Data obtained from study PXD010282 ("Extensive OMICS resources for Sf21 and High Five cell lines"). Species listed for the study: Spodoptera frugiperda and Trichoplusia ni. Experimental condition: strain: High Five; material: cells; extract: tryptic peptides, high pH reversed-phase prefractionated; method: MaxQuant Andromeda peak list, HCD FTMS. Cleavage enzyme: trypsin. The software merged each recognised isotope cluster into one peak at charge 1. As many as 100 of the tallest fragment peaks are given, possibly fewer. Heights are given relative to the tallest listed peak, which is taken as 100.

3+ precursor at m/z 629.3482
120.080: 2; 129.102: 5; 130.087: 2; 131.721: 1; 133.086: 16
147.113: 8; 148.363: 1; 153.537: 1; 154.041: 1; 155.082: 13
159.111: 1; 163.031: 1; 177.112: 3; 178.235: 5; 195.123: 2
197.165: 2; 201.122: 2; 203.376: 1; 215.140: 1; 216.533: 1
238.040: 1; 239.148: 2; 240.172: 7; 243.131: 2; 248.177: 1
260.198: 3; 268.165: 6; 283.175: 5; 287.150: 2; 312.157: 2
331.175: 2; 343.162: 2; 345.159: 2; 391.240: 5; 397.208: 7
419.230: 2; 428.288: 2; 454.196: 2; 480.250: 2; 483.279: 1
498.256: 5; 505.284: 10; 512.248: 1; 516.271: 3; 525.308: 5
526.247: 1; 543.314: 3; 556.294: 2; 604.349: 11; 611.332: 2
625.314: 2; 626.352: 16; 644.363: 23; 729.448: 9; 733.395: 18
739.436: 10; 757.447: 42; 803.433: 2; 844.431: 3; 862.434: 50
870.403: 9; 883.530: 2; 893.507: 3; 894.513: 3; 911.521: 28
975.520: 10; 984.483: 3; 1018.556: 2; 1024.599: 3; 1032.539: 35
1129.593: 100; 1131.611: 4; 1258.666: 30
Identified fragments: 147.113 y1+ | 260.198 y2+ | 391.240 y3+ | 505.284 y4+ | 604.349 y5+ | 733.395 y6+ | 862.434 y7+ | 975.520 y8+ | 1032.539 y9+ | 1129.593 y10+ | 428.288 b4+ | 543.314 b5+ | 644.363 b6+ | 757.447 b7+ | 911.521 b9+ | 1024.599 b10+ | 129.102 y1-H2O+ | 130.087 y1-NH3+ | 844.431 y7-H2O+ | 556.294 y10-H2O++ | 525.308 b5-H2O+ | 626.352 b6-H2O+ | 739.436 b7-H2O+ | 893.507 b9-H2O+ | 729.448 a7+ | 883.530 a9+ | 155.082 int. PG | 201.122 int. LS | 215.140 int. TI | 268.165 int. IPG | 343.162 int. EVN | 345.159 int. VNM | 397.208 int. PGIE | 894.513 b9-H2O+ isotope
Potential peptides:
  KLSVN[Deamidated]TIPGIEEVNMIK: 0.98
Modifications: deamidation on N5
Intensity explained: 77%
Bonds covered: 13 of 16
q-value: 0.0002
Order not fixed by the main ion series: K1-V4